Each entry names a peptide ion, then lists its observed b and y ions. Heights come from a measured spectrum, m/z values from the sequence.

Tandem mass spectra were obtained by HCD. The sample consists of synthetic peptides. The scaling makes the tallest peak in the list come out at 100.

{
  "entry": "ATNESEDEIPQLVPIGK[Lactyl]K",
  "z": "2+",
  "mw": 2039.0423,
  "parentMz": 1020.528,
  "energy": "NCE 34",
  "mz": [147.113, 173.092, 347.229, 404.250, 416.178, 503.210, 517.334, 614.387, 713.456, 826.540, 876.322, 1051.651, 1164.735, 1293.778],
  "intensity": [10, 2, 9, 24, 5, 3, 4, 100, 11, 4, 7, 49, 6, 3],
  "label": ["y1", "b2", "y2", "y3", "b4", "b5", "y4", "y5", "y6", "y7", "b8", "y9", "y10", "y11"]
}

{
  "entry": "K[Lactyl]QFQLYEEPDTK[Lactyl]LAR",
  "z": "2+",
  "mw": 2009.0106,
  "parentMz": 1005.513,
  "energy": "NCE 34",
  "mz": [175.119, 246.156, 329.182, 359.240, 476.250, 501.267, 559.356, 604.309, 660.404, 872.484, 1001.526, 1130.569, 1293.632, 1406.716, 1534.775, 1681.843],
  "intensity": [45, 7, 100, 7, 36, 9, 5, 12, 51, 66, 29, 37, 60, 30, 10, 11],
  "label": ["y1", "y2", "b2", "y3", "b3", "y8^2", "y4", "b4", "y5", "y7", "y8", "y9", "y10", "y11", "y12", "y13"]
}

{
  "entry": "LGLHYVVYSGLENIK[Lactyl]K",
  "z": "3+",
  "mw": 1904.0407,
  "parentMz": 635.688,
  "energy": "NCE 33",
  "mz": [147.113, 171.113, 342.197, 347.229, 408.745, 421.256, 460.313, 480.772, 574.356, 584.319, 683.388, 703.398, 782.456, 816.483, 873.504, 945.519, 960.536, 1032.551, 1089.573, 1123.599],
  "intensity": [48, 14, 6, 99, 7, 17, 24, 7, 59, 44, 81, 100, 95, 25, 64, 29, 66, 7, 38, 16],
  "label": ["y1", "b2", "b6^2", "y2", "y6^2", "b4", "y3", "y8^2", "y4", "b5", "b6", "y5", "b7", "y6", "y7", "b8", "y8", "b9", "b10", "y9"]
}

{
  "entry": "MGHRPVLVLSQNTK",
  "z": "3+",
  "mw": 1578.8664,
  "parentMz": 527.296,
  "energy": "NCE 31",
  "mz": [147.113, 189.069, 241.618, 248.160, 290.145, 339.679, 345.693, 362.203, 395.227, 396.221, 445.755, 482.229, 490.262, 545.813, 577.294, 609.842, 627.880, 678.350, 690.378, 696.410, 724.920, 789.446, 791.435, 890.503, 902.531, 1098.652],
  "intensity": [79, 1, 6, 19, 7, 68, 12, 14, 3, 53, 40, 48, 10, 5, 88, 5, 10, 26, 100, 20, 63, 44, 81, 38, 7, 2],
  "label": ["y1", "b2", "b4^2", "y2", "b5^2", "b6^2", "y6^2", "y3", "y7^2", "b7^2", "b8^2", "b4", "y4", "b10^2", "y5", "b11^2", "y11^2", "b6", "y6", "y12^2", "y13^2", "y7", "b7", "b8", "y8", "y10"]
}

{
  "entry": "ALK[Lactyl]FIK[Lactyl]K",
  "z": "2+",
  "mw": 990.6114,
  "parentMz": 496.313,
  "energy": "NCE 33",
  "mz": [147.113, 185.128, 347.229, 385.245, 404.252, 460.313, 460.794, 532.313, 607.381, 645.397, 807.497, 920.582],
  "intensity": [21, 22, 96, 37, 27, 46, 13, 6, 100, 2, 98, 6],
  "label": ["y1", "b2", "y2", "b3", "y5^2", "y3", "y6^2", "b4", "y4", "b5", "y5", "y6"]
}

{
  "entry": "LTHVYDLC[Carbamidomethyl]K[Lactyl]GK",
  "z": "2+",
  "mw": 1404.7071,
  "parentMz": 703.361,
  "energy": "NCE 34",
  "mz": [147.113, 204.134, 215.139, 352.198, 396.700, 404.250, 451.266, 729.357, 842.441],
  "intensity": [66, 28, 8, 100, 5, 53, 22, 14, 6],
  "label": ["y1", "y2", "b2", "b3", "y6^2", "y3", "b4", "b6", "b7"]
}